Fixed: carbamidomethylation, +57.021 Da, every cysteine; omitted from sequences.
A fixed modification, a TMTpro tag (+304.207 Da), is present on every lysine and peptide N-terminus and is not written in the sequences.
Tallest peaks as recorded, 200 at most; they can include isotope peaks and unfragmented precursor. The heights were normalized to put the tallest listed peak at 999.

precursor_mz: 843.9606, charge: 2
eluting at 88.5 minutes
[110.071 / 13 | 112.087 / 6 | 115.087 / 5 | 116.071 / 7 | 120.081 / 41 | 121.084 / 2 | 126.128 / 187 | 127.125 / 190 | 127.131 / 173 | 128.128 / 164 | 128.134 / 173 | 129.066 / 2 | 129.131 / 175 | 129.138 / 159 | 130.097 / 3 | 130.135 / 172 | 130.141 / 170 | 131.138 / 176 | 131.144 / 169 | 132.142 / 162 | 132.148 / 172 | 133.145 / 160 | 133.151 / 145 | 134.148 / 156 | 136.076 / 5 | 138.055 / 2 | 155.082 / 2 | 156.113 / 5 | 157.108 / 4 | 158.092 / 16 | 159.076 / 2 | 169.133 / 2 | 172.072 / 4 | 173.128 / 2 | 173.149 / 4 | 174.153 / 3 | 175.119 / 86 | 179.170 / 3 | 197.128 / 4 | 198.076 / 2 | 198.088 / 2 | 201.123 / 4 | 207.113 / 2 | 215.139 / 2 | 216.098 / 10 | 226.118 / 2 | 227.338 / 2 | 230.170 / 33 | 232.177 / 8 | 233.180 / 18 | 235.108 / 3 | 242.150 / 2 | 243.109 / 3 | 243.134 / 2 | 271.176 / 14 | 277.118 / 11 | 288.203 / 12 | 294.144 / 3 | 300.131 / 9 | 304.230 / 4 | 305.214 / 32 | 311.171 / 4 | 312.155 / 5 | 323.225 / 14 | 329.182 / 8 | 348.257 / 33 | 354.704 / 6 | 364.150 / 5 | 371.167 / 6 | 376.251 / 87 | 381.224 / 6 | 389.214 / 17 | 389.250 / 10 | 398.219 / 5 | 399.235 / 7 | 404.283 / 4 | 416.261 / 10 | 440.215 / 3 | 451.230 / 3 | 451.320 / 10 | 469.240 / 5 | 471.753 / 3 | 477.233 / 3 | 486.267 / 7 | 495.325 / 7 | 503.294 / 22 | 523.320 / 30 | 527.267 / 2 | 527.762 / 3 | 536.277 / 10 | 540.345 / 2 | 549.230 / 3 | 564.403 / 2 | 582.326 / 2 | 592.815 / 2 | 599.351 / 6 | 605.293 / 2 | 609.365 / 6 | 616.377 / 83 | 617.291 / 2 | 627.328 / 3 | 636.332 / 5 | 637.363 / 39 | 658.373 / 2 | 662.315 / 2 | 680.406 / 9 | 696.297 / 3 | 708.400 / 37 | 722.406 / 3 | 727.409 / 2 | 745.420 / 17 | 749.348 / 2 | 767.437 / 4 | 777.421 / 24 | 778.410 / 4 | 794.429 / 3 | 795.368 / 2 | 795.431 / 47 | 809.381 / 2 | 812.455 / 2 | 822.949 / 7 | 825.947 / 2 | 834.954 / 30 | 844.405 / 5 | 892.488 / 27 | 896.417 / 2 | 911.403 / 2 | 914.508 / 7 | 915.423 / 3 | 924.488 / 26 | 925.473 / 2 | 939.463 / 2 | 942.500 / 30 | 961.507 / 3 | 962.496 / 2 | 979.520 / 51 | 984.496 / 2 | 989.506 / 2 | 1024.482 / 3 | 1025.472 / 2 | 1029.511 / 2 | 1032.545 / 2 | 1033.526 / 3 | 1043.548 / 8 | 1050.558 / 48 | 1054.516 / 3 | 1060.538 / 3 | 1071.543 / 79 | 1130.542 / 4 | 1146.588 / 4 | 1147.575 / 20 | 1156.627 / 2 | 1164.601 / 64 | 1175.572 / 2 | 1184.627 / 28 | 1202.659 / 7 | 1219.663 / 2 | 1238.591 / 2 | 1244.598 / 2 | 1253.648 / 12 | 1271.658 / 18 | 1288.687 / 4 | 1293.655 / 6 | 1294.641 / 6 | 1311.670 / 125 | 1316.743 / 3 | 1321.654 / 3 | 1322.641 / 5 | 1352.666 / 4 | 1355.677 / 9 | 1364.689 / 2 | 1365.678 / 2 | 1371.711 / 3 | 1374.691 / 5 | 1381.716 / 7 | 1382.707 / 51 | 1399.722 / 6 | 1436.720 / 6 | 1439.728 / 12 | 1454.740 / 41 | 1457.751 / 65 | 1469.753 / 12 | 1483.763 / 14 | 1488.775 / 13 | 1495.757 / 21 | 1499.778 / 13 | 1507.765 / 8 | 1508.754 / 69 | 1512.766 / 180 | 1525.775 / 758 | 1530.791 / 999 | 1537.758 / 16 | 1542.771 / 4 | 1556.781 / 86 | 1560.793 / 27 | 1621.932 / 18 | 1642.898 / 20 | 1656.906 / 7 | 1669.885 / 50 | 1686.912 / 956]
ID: AFNASFELSQLR
Match confidence: 0.99
Modifications: only the fixed ones; Molecular formula: C70[13C]7H120N18[15N]2O22; Monoisotopic mass: 1685.9062 Da; Mass error: +0.3 ppm; Bond coverage: 11 of 11; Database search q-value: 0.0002; Source protein: Similar to CG31653-PA, isoform CRA_a (Bltp3b, A6IFS5); Position in protein: 140-151; Species: Rattus norvegicus; Residues the ladder does not order: none
Assignments: Imm-R-NH3 112.09, Imm-F 120.08, Imm-F M+1 121.08, reporter 126.13, reporter 127.13, reporter 127.13, reporter 128.13, reporter 128.13, reporter 129.13, reporter 129.14, reporter 130.14, reporter 130.14, reporter 131.14, reporter 131.14, reporter 132.14, reporter 132.15, reporter 133.15, reporter 133.15, reporter 134.15, y1-H2O 157.11, y1-NH3 158.09, y1 175.12, y2-NH3 271.18, y2 288.20, whole tag 305.21, LSQ-H2O internal 311.17, LSQ internal 329.18, a1 348.26, SFE internal 364.15, b1 376.25, y3-NH3 399.24, y3 416.26, SFEL internal 477.23, y4-NH3 486.27, a2 495.33, y4 503.29, b2 523.32, y5-NH3 599.35, a3 609.37, y5 616.38, b3 637.36, a4 680.41, b4 708.40, y6-H2O 727.41, y6 745.42, a5 767.44, b5-H2O 777.42, b5-NH3 778.41, b5 795.43, p-H2O²⁺ 834.95, y7 892.49, a6 914.51, b6-H2O 924.49, b6-NH3 925.47, b6 942.50, y8-H2O 961.51, y8-NH3 962.50, y8 979.52, y9-H2O 1032.55, y9-NH3 1033.53, a7 1043.55, y9 1050.56, b7-NH3 1054.52, b7 1071.54, y10-H2O 1146.59, y10-NH3 1147.58, a8 1156.63, y10 1164.60, b8 1184.63, b9-H2O 1253.65, b9 1271.66, y11-H2O 1293.66, y11-NH3 1294.64, y11 1311.67, b10-H2O 1381.72, b10 1399.72, p 1686.91

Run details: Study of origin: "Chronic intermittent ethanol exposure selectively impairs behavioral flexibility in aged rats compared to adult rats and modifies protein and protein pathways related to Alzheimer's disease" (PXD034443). organism=Rattus norvegicus. Conditions of this sample: material: hippocampus; time: young adult (8 weeks old at start); tmt mix: ethanol gavage and water gavage rats; fraction: 9. Digestion protease: trypsin. Instrument of acquisition: Q Exactive HF.